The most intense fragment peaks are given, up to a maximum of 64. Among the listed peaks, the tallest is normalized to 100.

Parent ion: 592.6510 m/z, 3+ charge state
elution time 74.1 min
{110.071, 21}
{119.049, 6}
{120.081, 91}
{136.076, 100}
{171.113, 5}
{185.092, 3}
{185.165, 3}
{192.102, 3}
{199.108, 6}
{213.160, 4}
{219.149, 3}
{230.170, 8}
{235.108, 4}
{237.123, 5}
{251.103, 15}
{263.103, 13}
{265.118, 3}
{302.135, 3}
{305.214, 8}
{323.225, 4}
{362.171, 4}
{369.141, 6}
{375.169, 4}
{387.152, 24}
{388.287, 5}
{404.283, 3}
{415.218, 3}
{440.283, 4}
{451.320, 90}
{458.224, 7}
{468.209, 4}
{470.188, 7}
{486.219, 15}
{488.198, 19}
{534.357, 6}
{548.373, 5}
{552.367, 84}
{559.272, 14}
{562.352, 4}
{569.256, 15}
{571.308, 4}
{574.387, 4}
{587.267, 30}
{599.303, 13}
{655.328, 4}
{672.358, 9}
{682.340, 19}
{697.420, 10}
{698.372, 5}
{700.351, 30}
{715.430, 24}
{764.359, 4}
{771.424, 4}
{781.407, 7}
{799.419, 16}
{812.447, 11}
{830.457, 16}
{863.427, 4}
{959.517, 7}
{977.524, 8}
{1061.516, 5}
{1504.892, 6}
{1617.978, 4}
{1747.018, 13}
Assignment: TPSSDVLVFDYTK[+304.2071] (99%)
Modifications: a TMTpro tag on K13
Calculated monoisotopic mass: 1774.9314 Da
Precursor error: -0.1 ppm
Cleavages seen: 9 of 12
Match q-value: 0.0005
Neutral mass: 1774.931 Da
Residues whose order the peaks leave open: T1-P2, S3-D5
Peaks accounted for:
{110.071, 21} <?>
{119.049, 6} <?>
{120.081, 91} <imm. F>
{136.076, 100} <imm. Y>
{171.113, 5} <a2+>
{185.092, 3} <internal PS>
{185.165, 3} <internal VL-CO>
{192.102, 3} <?>
{199.108, 6} <b2+>
{213.160, 4} <internal VL>
{219.149, 3} <?>
{230.170, 8} <?>
{235.108, 4} <internal FD-CO>
{237.123, 5} <internal YT-CO>
{251.103, 15} <?>
{263.103, 13} <internal FD>
{265.118, 3} <internal YT>
{302.135, 3} <internal SDV>
{305.214, 8} <whole tag>
{323.225, 4} <?>
{362.171, 4} <internal VFD>
{369.141, 6} <?>
{375.169, 4} <?>
{387.152, 24} <internal PSSD>
{388.287, 5} <?>
{404.283, 3} <?>
{415.218, 3} <internal SDVL>
{440.283, 4} <?>
{451.320, 90} <y1+>
{458.224, 7} <?>
{468.209, 4} <?>
{470.188, 7} <b5-H2O+>
{486.219, 15} <internal PSSDV>
{488.198, 19} <b5+>
{534.357, 6} <y2-H2O+>
{548.373, 5} <?>
{552.367, 84} <y2+>
{559.272, 14} <a6+>
{562.352, 4} <?>
{569.256, 15} <b6-H2O+>
{571.308, 4} <?>
{574.387, 4} <?>
{587.267, 30} <b6+>
{599.303, 13} <internal PSSDVL>
{655.328, 4} <?>
{672.358, 9} <a7+>
{682.340, 19} <b7-H2O+>
{697.420, 10} <y3-H2O+>
{698.372, 5} <?>
{700.351, 30} <b7+>
{715.430, 24} <y3+>
{764.359, 4} <?>
{771.424, 4} <a8+>
{781.407, 7} <b8-H2O+>
{799.419, 16} <b8+>
{812.447, 11} <y4-H2O+>
{830.457, 16} <y4+>
{863.427, 4} <?>
{959.517, 7} <y5-H2O+>
{977.524, 8} <y5+>
{1061.516, 5} <b10+>
{1504.892, 6} <?>
{1617.978, 4} <?>
{1747.018, 13} <?>

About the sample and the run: The sample derives from Rattus norvegicus. Experimental condition: material: hippocampus; time: young adult (8 weeks old at start); tmt mix: ethanol gavage and water gavage rats; fraction: 19. The proteins had been digested by trypsin. Spectra were acquired on Q Exactive HF.